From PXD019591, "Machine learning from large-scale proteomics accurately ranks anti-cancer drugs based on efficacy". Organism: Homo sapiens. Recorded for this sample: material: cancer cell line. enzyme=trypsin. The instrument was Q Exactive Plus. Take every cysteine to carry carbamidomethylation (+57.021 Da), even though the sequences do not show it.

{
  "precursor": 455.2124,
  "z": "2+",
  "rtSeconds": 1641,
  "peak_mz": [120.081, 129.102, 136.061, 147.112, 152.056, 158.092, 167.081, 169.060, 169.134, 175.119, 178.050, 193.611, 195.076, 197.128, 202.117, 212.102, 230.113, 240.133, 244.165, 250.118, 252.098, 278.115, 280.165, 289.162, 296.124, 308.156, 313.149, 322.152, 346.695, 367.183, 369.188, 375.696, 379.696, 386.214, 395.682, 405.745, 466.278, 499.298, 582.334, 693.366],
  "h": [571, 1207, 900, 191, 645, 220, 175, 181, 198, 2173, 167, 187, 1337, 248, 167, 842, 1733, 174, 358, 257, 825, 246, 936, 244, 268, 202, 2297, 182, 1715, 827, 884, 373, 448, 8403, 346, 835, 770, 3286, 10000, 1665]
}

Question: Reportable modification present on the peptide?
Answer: Yes. Modification list: phosphorylation on T3.

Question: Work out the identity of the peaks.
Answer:
582.33 → y5-H3PO4
386.21 → y3
499.30 → y4
313.15 → b3-H3PO4
175.12 → y1
230.11 → b2
369.19 → y3-NH3
212.10 → b2-H2O
395.68 → y6-H2O 2+
289.16 → y2
158.09 → y1-NH3
202.12 → a2

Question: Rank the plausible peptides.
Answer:
1. TQT(+79.97)LPNR | secure